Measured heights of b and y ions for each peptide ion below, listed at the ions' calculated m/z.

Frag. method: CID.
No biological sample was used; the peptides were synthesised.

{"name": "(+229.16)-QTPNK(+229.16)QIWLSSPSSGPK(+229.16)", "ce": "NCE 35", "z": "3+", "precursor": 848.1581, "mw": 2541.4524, "mz": [784.472, 801.467, 727.930, 827.988, 634.890, 975.531, 376.276, 871.504, 578.348, 888.499, 473.328, 1042.599, 1274.694, 704.414, 617.382, 1084.099, 1088.615, 1093.123, 530.350, 963.546, 358.229, 459.276, 514.319, 1007.062, 1035.573, 670.372, 758.422, 1155.689, 556.329, 937.051, 1027.630, 544.811, 637.851, 994.073, 401.237, 444.753, 694.393, 920.030, 1268.773, 488.269, 1387.778], "rel": [1.00, 0.60, 0.47, 0.47, 0.38, 0.30, 0.23, 0.23, 0.21, 0.17, 0.15, 0.10, 0.10, 0.09, 0.08, 0.08, 0.08, 0.08, 0.07, 0.07, 0.06, 0.06, 0.06, 0.06, 0.06, 0.05, 0.05, 0.05, 0.04, 0.04, 0.04, 0.03, 0.03, 0.03, 0.02, 0.02, 0.02, 0.02, 0.02, 0.01, 0.01], "annotation": ["b9^2", "y6", "b8^2", "b10^2", "b7^2", "y8", "y1", "b11^2", "b6^2", "y7", "y2", "y15^2", "y10", "y5", "y4", "b16^2", "y9", "y16^2", "y3", "b13^2", "b1", "b2", "b5^2", "b14^2", "b15^2", "b4", "y12^2", "b6", "b3", "y13^2", "b5", "y9^2", "y10^2", "y14^2", "y6^2", "y7^2", "y11^2", "b12^2", "b7", "y8^2", "y11"]}

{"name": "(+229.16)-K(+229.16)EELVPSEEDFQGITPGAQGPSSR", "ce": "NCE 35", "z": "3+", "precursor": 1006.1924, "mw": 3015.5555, "mz": [856.427, 1081.075, 957.475, 945.498, 974.009, 1057.666, 807.935, 1029.990, 1030.551, 1127.580, 529.337, 881.469, 958.597, 1257.660, 980.456, 1402.707, 479.802, 503.257, 750.422, 1070.559, 1193.631, 423.260, 631.316, 685.900, 1959.904, 759.374, 1255.639, 1286.171, 428.717, 446.236, 702.353, 1086.532, 1158.112, 1517.734, 1614.863, 716.471, 845.513, 1129.601, 1370.793, 1421.729, 1499.836, 1761.931, 621.379], "rel": [1.00, 0.92, 0.64, 0.54, 0.51, 0.40, 0.35, 0.34, 0.34, 0.30, 0.24, 0.24, 0.21, 0.14, 0.13, 0.11, 0.10, 0.09, 0.09, 0.09, 0.09, 0.07, 0.07, 0.07, 0.07, 0.06, 0.06, 0.04, 0.03, 0.03, 0.03, 0.03, 0.03, 0.03, 0.03, 0.02, 0.02, 0.02, 0.02, 0.02, 0.02, 0.02, 0.01], "annotation": ["y9", "b15^2", "y10", "b12^2", "b13^2", "b5", "b10^2", "y20^2", "b14^2", "y12", "b5^2", "b11^2", "b4", "b19^2", "y19^2", "y14", "b4^2", "y5", "b9^2", "y11", "b18^2", "b3^2", "y6", "b8^2", "y19", "y8", "y13", "b20^2", "y9^2", "y4", "y7", "y21^2", "b17^2", "y15", "b10", "b2", "b3", "b16^2", "b8", "b23^2", "b9", "b11", "b7^2"]}

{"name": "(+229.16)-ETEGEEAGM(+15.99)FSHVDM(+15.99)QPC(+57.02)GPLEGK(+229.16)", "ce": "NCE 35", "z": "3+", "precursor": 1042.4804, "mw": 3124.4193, "mz": [1086.582, 882.883, 956.401, 825.369, 829.498, 989.529, 1476.702, 772.477, 775.367, 1020.430, 1413.604, 433.297, 904.410, 1361.675, 975.447, 1347.072, 562.340, 589.303, 1179.504, 543.794, 856.919, 900.435, 973.969, 1111.516, 1177.482, 1282.551, 1326.572, 376.276, 646.325, 1068.956, 1148.972, 1214.640, 1226.009, 1269.069, 1550.663, 1575.771, 359.213, 460.260, 675.424, 788.389, 1032.468, 1333.590, 1764.758], "rel": [1.00, 0.40, 0.34, 0.21, 0.21, 0.21, 0.21, 0.19, 0.19, 0.19, 0.17, 0.15, 0.15, 0.15, 0.13, 0.13, 0.09, 0.09, 0.09, 0.06, 0.06, 0.06, 0.06, 0.06, 0.06, 0.06, 0.06, 0.04, 0.04, 0.04, 0.04, 0.04, 0.04, 0.04, 0.04, 0.04, 0.02, 0.02, 0.02, 0.02, 0.02, 0.02, 0.02], "annotation": ["y8", "b14^2", "b15^2", "b13^2", "y6", "y7", "y11", "y5", "b5", "b16^2", "b11", "y2", "b6", "y10", "b7", "b22^2", "y3", "b3", "b9", "y8^2", "y13^2", "y14^2", "y15^2", "y18^2", "b19^2", "b21^2", "b10", "y1", "b4", "b17^2", "b18^2", "y9", "b20^2", "y21^2", "b12", "y12", "b1", "b2", "y4", "y12^2", "b8", "y22^2", "b14"]}

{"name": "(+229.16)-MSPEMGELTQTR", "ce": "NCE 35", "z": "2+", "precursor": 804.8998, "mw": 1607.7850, "mz": [1161.557, 1248.589, 991.443, 448.243, 618.357, 674.338, 935.461, 361.211, 1104.527, 862.400, 1205.574, 1434.681, 374.203, 1064.504, 1333.633, 404.225, 505.273, 545.295], "rel": [1.00, 0.64, 0.52, 0.44, 0.44, 0.44, 0.36, 0.32, 0.28, 0.12, 0.12, 0.12, 0.08, 0.08, 0.08, 0.04, 0.04, 0.04], "annotation": ["y10", "y11", "b7", "b2", "y5", "b4", "y8", "b1", "b8", "b6", "b9", "b11", "y6^2", "y9", "b10", "y3", "y4", "b3"]}

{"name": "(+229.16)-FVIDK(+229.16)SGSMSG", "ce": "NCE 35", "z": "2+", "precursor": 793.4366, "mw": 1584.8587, "mz": [704.418, 755.921, 882.455, 712.405, 646.884, 1110.566, 476.307, 603.368, 997.482, 377.239, 1209.635, 605.321, 589.391, 574.858, 531.342, 555.787, 1061.676, 499.245, 525.197, 1148.708, 1292.761], "rel": [1.00, 0.93, 0.90, 0.48, 0.38, 0.33, 0.26, 0.26, 0.23, 0.21, 0.21, 0.19, 0.18, 0.15, 0.14, 0.08, 0.08, 0.03, 0.03, 0.03, 0.02], "annotation": ["b4", "b10^2", "y7", "b9^2", "b8^2", "y9", "b2", "b7^2", "y8", "b1", "y10", "y10^2", "b3", "b6^2", "b5^2", "y9^2", "b5", "y8^2", "y6", "b6", "b8"]}

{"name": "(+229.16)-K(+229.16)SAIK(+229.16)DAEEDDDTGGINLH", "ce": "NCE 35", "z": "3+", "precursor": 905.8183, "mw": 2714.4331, "mz": [1003.038, 1280.689, 1224.147, 665.937, 945.525, 888.011, 1167.126, 1110.584, 711.378, 765.977, 830.498, 826.405, 1082.073, 1385.582, 941.432, 1053.562, 1215.839, 1330.866, 608.423, 383.204, 587.428, 701.455, 1056.459, 1065.013, 1185.502, 553.309, 610.331, 745.497, 858.581, 269.161, 593.255, 674.460, 693.294, 1021.497, 1500.609], "rel": [1.00, 1.00, 0.81, 0.77, 0.51, 0.46, 0.41, 0.37, 0.19, 0.17, 0.17, 0.09, 0.09, 0.09, 0.07, 0.07, 0.07, 0.07, 0.05, 0.04, 0.04, 0.04, 0.03, 0.03, 0.03, 0.02, 0.02, 0.02, 0.02, 0.01, 0.01, 0.01, 0.01, 0.01, 0.01], "annotation": ["b12^2", "b18^2", "b17^2", "b6^2", "b11^2", "b10^2", "b16^2", "b15^2", "y7", "b8^2", "b9^2", "y8", "b14^2", "y13", "y9", "b13^2", "b5", "b6", "b5^2", "y3", "b1", "b7^2", "y10", "y18^2", "y11", "y5", "y6", "b3", "b4", "y2", "y11^2", "b2", "y13^2", "y17^2", "y14"]}

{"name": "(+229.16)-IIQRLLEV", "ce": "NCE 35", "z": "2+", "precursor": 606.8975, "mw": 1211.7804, "mz": [548.358, 870.541, 343.254, 435.774, 370.753, 483.837, 584.397, 456.338, 315.203, 427.295, 757.457, 740.498, 966.666, 629.398, 853.582, 379.232, 473.297, 1095.709], "rel": [1.00, 0.44, 0.29, 0.25, 0.24, 0.24, 0.24, 0.19, 0.14, 0.13, 0.10, 0.05, 0.05, 0.04, 0.03, 0.02, 0.02, 0.01], "annotation": ["b7^2", "y7", "b1", "y7^2", "b4^2", "b6^2", "b3", "b2", "y5^2", "b5^2", "y6", "b4", "b6", "y5", "b5", "y6^2", "y4", "b7"]}

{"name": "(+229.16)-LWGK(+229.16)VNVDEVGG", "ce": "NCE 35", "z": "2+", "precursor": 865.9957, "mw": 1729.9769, "mz": [799.969, 685.913, 750.435, 828.480, 578.866, 628.400, 689.310, 343.254, 1388.737, 788.378, 529.334, 943.613, 1042.681, 1156.724, 1202.658, 1255.793, 573.322, 575.267, 586.355, 601.833, 1145.636, 476.199, 694.872, 1499.862], "rel": [1.00, 0.86, 0.71, 0.23, 0.13, 0.12, 0.08, 0.07, 0.07, 0.06, 0.05, 0.04, 0.04, 0.04, 0.04, 0.04, 0.02, 0.02, 0.02, 0.02, 0.02, 0.01, 0.01, 0.01], "annotation": ["b10^2", "b8^2", "b9^2", "b11^2", "b6^2", "b7^2", "y7", "b1", "y11", "y8", "b2", "b4", "b5", "b6", "y10", "b7", "y9^2", "y6", "b3", "y10^2", "y9", "y5", "y11^2", "b9"]}

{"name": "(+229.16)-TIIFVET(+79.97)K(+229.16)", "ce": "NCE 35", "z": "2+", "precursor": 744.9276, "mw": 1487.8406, "mz": [376.276, 704.454, 686.332, 557.386, 932.565, 444.302, 803.523, 331.218, 1113.579, 785.401, 1045.553, 1158.637, 523.280, 579.822, 393.204], "rel": [1.00, 0.97, 0.87, 0.45, 0.37, 0.20, 0.20, 0.13, 0.13, 0.08, 0.08, 0.05, 0.03, 0.03, 0.02], "annotation": ["y1", "b4", "y3", "b3", "b6", "b2", "b5", "b1", "b7", "y4", "y6", "y7", "y6^2", "y7^2", "y4^2"]}

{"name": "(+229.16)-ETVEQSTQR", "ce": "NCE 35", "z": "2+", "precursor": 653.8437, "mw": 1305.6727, "mz": [688.371, 619.316, 948.474, 816.430, 559.329, 359.213, 847.427, 1132.568, 748.358, 460.260, 903.462, 1004.510, 424.217, 491.257, 404.225, 474.741, 303.178, 246.132, 310.162], "rel": [1.00, 0.85, 0.79, 0.61, 0.49, 0.38, 0.34, 0.33, 0.32, 0.30, 0.30, 0.19, 0.17, 0.15, 0.08, 0.06, 0.05, 0.02, 0.02], "annotation": ["b4", "y5", "y8", "b5", "b3", "b1", "y7", "b8", "y6", "b2", "b6", "b7", "y7^2", "y4", "y3", "y8^2", "y2", "y4^2", "y5^2"]}

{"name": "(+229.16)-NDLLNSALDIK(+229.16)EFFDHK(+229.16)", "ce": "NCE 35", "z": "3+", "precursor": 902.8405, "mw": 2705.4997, "mz": [1097.593, 513.335, 893.012, 761.445, 1185.631, 1124.641, 459.240, 376.276, 828.490, 875.501, 886.483, 685.408, 799.451, 966.546, 1011.557, 1040.080, 1166.123, 572.324, 704.903, 818.959, 922.498, 957.520, 1068.099, 628.362, 775.430, 954.535, 1051.541, 1070.604, 1182.154, 1298.715, 344.213], "rel": [1.00, 0.41, 0.38, 0.35, 0.24, 0.20, 0.13, 0.11, 0.10, 0.07, 0.07, 0.06, 0.06, 0.06, 0.06, 0.06, 0.06, 0.04, 0.04, 0.04, 0.04, 0.04, 0.04, 0.03, 0.03, 0.03, 0.03, 0.03, 0.03, 0.03, 0.01], "annotation": ["b15^2", "y2", "b12^2", "y8^2", "b9", "y15^2", "b2", "y1", "b11^2", "y10^2", "b6", "b4", "b5", "b13^2", "y13^2", "b14^2", "b16^2", "b3", "y7^2", "y9^2", "y5", "b7", "y14^2", "y3", "y4", "y12^2", "y6", "b8", "y16^2", "b10", "b1"]}

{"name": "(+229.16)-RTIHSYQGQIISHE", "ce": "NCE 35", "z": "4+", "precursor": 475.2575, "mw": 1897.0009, "mz": [434.237, 650.852, 598.320, 485.235, 372.543, 558.312, 707.394, 586.822, 363.693, 494.282, 391.551, 392.203, 584.323, 372.151, 299.663, 509.626, 243.121, 456.233, 285.119, 504.920, 581.280, 783.400, 300.705, 412.751, 487.319, 600.403, 148.060, 538.637, 726.378], "rel": [1.00, 0.75, 0.29, 0.28, 0.22, 0.22, 0.14, 0.13, 0.11, 0.11, 0.10, 0.09, 0.09, 0.08, 0.06, 0.06, 0.05, 0.05, 0.04, 0.04, 0.03, 0.03, 0.02, 0.02, 0.02, 0.02, 0.01, 0.01, 0.01], "annotation": ["b9^3", "b9^2", "y5", "y4", "b7^3", "b7^2", "b10^2", "b8^2", "y6^2", "b6^2", "b8^3", "y7^2", "b13^3", "y3", "y5^2", "b11^3", "y4^2", "y8^2", "y2", "y13^3", "y10^2", "y7", "b3^2", "b5^2", "b2", "b3", "y1", "b12^3", "y6"]}

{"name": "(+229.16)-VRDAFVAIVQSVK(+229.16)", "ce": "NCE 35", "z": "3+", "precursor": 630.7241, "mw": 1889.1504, "mz": [600.869, 376.276, 551.335, 664.898, 562.376, 708.414, 690.435, 494.793, 610.384, 757.948, 789.503, 475.344, 1101.662, 988.578, 300.687, 459.274, 671.404, 1200.730, 243.174, 485.340, 536.850, 645.903, 917.541, 451.797, 487.316, 818.472, 902.587, 973.624, 1290.798], "rel": [1.00, 0.67, 0.66, 0.62, 0.47, 0.40, 0.38, 0.31, 0.31, 0.31, 0.22, 0.21, 0.10, 0.09, 0.07, 0.07, 0.05, 0.05, 0.03, 0.03, 0.03, 0.03, 0.03, 0.02, 0.02, 0.02, 0.02, 0.02, 0.02], "annotation": ["b9^2", "y1", "b8^2", "b10^2", "y3", "b11^2", "y4", "b7^2", "y9^2", "b12^2", "y5", "y2", "b8", "b7", "b3^2", "b6^2", "b4", "b9", "b2^2", "b2", "y8^2", "y10^2", "b6", "y6^2", "y7^2", "b5", "y6", "y7", "y10"]}